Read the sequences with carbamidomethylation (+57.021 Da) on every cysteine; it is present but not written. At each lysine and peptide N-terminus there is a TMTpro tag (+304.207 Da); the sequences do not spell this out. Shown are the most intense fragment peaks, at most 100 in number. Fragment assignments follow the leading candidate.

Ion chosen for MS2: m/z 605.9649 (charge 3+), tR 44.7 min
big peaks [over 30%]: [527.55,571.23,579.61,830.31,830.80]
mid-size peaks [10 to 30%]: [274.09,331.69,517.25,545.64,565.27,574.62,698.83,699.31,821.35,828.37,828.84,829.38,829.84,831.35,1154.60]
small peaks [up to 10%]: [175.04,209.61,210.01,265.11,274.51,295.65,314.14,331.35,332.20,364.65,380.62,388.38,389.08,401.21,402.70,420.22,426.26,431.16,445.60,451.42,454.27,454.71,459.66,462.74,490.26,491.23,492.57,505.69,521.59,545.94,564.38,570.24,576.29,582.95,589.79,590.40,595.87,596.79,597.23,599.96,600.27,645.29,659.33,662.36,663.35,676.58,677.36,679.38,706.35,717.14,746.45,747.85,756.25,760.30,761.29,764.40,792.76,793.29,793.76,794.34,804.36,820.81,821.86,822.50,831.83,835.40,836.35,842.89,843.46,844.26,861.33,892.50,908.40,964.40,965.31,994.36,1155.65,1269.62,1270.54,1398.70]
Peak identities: 175.04 = y1, 274.09 = y4^2, 662.36 = y5, 331.69 = y5^2, 570.24 = y10^2, 698.83 = y13^2, 420.22 = b1, 590.40 = b3, 677.36 = b4, 764.40 = b5, 835.40 = b6, 892.50 = b7, 1154.60 = b9, 1269.62 = b10, 1398.70 = b11, 821.35 = b13^2, 760.30 = y6-NH3, 746.45 = b5-H2O, 761.29 = y6-NH3 isotope, 1155.65 = b9 isotope, 1270.54 = b10 isotope
Sequence: DVASSAGFDDESRR
P(correct): 99%
Formula: C68[13C]7H119N21[15N]2O29; Error: +0.5 ppm; Share of listed intensity explained: 17%; Bond coverage: 10 of 13; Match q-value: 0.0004; Neutral mass: 1814.873 Da; Residues the ladder does not order: V2-A3, F8-D9, S12-R13

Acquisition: The biological source of the sample is Streptomyces formicae. Sample conditions: material: whole-cell biomass; medium: SFM agar; time: 5 days growth. The protease used was trypsin. Recorded with CID fragmentation (instrument: Orbitrap Eclipse). The fragment scans are low resolution (about ±0.5 m/z).